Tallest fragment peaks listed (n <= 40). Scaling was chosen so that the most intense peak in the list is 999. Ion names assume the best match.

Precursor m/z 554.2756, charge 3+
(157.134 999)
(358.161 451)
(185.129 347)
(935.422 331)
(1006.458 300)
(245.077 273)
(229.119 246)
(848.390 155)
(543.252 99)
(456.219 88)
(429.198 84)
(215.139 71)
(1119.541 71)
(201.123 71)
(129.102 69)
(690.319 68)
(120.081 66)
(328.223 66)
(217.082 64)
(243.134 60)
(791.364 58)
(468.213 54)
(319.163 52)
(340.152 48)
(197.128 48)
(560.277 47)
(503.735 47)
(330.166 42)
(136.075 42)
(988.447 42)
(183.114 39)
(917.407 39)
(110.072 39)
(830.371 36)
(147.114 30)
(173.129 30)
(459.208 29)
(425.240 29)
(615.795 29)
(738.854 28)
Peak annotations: y1+ +K 147.114, y3+ +GD 319.163, y4+ +H 456.219, y5+ +S 543.252, y6+ +F 690.319, y7+ +T 791.364, y8+ +G 848.390, y9+ +S 935.422, y9++ 468.213, y10+ +A 1006.458, y10++ 503.735, y11+ +L 1119.541, y11++ 560.277, y14++ +LDE 738.854, b2+ +AI 185.129, y1-H2O+ 129.102, y8-H2O+ 830.371, y9-H2O+ 917.407, y9-H2O++ 459.208, y10-H2O+ 988.447, y12-H2O++ 615.795, a2+ 157.134, int. LD-CO 201.123, int. EL-CO 215.139, int. DE-CO 217.082, int. LD 229.119, int. EL 243.134, int. DE 245.077, int. LDE-H2O 340.152, int. LDE 358.161, int. DELA 429.198, imm H 110.072, imm F 120.081
Sequences that fit:
- AILDELASGTFSHGDK (very strong)
Precursor error: -3.3 ppm; Matched intensity: 94%; Bonds covered: 11 of 15; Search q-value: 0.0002; Precursor neutral mass: 1659.805 Da; Residues whose order the peaks leave open: A1-I2, L3-E5, G14-D15

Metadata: Protease used: trypsin. Spectra were recorded on Q Exactive using HCD fragmentation.